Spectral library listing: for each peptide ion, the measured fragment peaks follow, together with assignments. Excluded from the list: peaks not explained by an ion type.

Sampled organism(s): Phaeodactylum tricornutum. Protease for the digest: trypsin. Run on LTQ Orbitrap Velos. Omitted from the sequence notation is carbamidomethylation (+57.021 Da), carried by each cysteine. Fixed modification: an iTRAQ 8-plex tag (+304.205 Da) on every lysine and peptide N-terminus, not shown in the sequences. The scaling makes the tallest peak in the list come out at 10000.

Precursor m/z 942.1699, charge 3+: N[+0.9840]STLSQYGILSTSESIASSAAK
136.076[2816] = immonium Y
305.210[2358] = whole tag
420.238[1364] = b1
451.316[7541] = y1
522.352[5640] = y2
593.391[2941] = y3
680.421[3835] = y4
721.399[3201] = b4
767.453[8139] = y5
808.433[1502] = b5
838.490[10000] = y6
936.490[4811] = b6
951.581[1414] = y7
1038.614[2442] = y8
1099.555[3136] = b7
1156.575[9453] = b8
1167.656[1192] = y9
1269.660[7654] = b9
1382.743[4670] = b10
1469.773[1317] = b11
Confidence in the match: firm, 98%

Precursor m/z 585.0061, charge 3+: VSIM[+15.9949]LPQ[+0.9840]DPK
199.107[927] = int PQ[+0.9840]-CO
227.102[1256] = int PQ[+0.9840]
274.687[1698] = y2^2+
305.209[1565] = whole tag
342.129[3076] = int PQ[+0.9840]D
348.159[523] = int SIM[+15.9949]
404.277[2432] = b1
436.245[572] = y5-H2O^2+
445.250[2371] = y5^2+
451.314[3215] = y1
473.299[1004] = b2-H2O
491.310[2607] = b2
548.367[10000] = y2
604.393[4736] = b3
663.394[1183] = y3
687.429[1287] = b4-CH4SO
751.428[5278] = b4
792.430[611] = y4
800.517[553] = b5-CH4SO
836.518[621] = a5
864.513[2002] = b5
889.491[2683] = y5
Confidence in the match: firm, 99%